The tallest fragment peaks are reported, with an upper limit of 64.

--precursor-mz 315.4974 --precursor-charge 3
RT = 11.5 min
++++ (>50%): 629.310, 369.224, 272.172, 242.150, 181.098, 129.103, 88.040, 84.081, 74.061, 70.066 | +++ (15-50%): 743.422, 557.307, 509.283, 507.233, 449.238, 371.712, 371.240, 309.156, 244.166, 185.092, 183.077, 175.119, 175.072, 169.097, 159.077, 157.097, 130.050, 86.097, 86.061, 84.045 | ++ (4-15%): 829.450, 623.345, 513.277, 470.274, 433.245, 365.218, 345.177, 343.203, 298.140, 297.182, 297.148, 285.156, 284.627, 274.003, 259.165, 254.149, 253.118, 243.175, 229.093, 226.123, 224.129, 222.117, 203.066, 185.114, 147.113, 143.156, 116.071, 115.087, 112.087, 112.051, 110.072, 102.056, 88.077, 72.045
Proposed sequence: DSGKSTPPR
Certainty: very high
Molecular formula: C38H65N13O15
Precursor error: -2.0 ppm
Protein match: GRB2-associated-binding protein 1 (GAB1, Q13480)
Precursor neutral mass: 943.470 Da
Peak assignments: 70.066 imm P, 74.061 imm T, 272.172 y2, 369.224 y3, 88.040 a1, 84.081 imm K-17, 175.119 y1, 557.307 y5, 175.072 a2, 371.712 y7^2+, 185.114 y3^2+, 829.450 y8, 470.274 y4, 203.066 b2, 112.087 imm R-17, 343.203 y6^2+

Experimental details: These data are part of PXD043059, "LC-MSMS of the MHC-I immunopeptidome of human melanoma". The sample was taken from Homo sapiens. Take into account that no protease digestion was applied to these peptides. Note that the instrument was orbitrap.